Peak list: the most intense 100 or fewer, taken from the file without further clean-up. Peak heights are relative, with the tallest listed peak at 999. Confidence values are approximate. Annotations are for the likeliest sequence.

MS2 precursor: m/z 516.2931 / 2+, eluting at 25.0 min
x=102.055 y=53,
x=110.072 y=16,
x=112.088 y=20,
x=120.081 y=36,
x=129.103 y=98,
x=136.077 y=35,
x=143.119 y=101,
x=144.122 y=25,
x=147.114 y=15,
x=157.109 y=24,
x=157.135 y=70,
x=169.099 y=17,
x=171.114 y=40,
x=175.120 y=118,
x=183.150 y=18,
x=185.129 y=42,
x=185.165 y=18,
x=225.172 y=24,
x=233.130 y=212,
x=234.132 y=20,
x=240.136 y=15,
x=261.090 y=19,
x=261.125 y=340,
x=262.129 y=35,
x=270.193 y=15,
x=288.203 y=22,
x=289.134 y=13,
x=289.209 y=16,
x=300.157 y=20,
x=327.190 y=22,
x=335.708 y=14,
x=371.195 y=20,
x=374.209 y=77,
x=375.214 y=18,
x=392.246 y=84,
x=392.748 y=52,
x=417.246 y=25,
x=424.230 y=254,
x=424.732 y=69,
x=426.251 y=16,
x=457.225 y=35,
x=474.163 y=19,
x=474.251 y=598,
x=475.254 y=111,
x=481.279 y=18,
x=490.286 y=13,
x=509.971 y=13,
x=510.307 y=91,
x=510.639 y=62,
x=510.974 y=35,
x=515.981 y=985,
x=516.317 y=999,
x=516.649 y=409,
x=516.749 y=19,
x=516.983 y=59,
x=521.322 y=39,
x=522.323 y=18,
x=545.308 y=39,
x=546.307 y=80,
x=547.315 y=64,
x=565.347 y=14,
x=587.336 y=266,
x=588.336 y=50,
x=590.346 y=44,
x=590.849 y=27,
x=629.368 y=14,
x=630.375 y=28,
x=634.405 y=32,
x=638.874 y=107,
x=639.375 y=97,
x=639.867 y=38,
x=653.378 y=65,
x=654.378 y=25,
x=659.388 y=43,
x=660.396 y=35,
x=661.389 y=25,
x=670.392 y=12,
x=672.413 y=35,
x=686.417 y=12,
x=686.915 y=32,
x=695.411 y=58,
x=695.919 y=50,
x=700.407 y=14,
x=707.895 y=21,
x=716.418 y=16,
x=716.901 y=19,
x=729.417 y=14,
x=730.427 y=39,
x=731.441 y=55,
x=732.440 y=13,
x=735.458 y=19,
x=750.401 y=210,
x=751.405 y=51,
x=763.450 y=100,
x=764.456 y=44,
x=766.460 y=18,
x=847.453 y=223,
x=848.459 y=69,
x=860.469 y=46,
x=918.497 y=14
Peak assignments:
175.120 y1 +R
474.251 y4 +PAM
587.336 y5 +I
750.401 y6 +Y
847.453 y7 +P
424.230 y7 2+
918.497 y8 +A
185.129 b2 +LA
157.109 y1-H2O
289.134 y2-NH3
457.225 y4-NH3
157.135 a2
374.209 PYI internal
112.088 immonium R-NH3
136.077 immonium Y
375.214 PYI internal 13C
424.732 y7 2+ 13C
475.254 y4 13C
588.336 y5 13C
751.405 y6 13C
848.459 y7 13C
Likeliest peptide: LAPYIPAMR (prob. 0.99)
Modified residues: none
Share of listed intensity explained: 30%
Bonds covered: 6 of 8
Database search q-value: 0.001
Measured neutral mass: 1030.572 Da
Another precursor seems to contribute: GLEALGAEIR, charge 2, m/z 514.79; its peaks: b2 171.114, y2 288.203, b3 300.157, b4 371.195, y3 417.246, y5 545.308

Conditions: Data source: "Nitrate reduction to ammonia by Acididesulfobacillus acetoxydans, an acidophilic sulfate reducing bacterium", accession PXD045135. Species of origin: Acididesulfobacillus acetoxydans. The sample: strain: DSM 29876; material: cells; medium: anoxic basal medium with glycerol and yeast extract; time: mid-exponential phase; treatment: nitrate as electron acceptor (20 mM nitrate). The proteins underwent trypsin digestion. Peptides were fragmented with HCD and the spectra were recorded on Orbitrap Exploris 480.